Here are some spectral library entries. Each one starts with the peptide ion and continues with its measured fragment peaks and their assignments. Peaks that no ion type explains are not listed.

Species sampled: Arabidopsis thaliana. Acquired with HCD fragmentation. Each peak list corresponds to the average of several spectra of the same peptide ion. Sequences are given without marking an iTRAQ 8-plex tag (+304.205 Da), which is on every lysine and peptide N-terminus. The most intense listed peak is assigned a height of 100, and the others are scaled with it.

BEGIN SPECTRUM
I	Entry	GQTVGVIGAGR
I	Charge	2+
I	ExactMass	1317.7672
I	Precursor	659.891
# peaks
129.102   11 (int. VG-CO)
157.097   17 (int. VG)
158.092   47 (y1-NH3)
171.113   11 (int. IG)
175.119   100 (y1)
186.087   16 (int. GAG)
215.113   35 (y2-NH3)
232.140   16 (y2)
256.166   9 (int. VGV)
258.145   17 (int. TVG)
286.151   16 (y3-NH3)
303.177   11 (y3)
343.172   32 (y4-NH3)
357.213   14 (int. TVGV)
360.199   42 (y4)
362.230   52 (b1)
456.256   21 (y5-NH3)
462.295   18 (a2)
473.283   30 (y5)
490.289   35 (b2)
563.343   9 (a3)
572.352   10 (y6)
573.323   13 (b3-H2O)
591.337   29 (b3)
629.372   52 (y7)
690.406   14 (b4)
728.441   34 (y8)
747.427   64 (b5)
818.501   13 (a6)
829.490   34 (y9)
846.496   22 (b6)
957.548   13 (y10)
END SPECTRUM
Probability correct: 0.99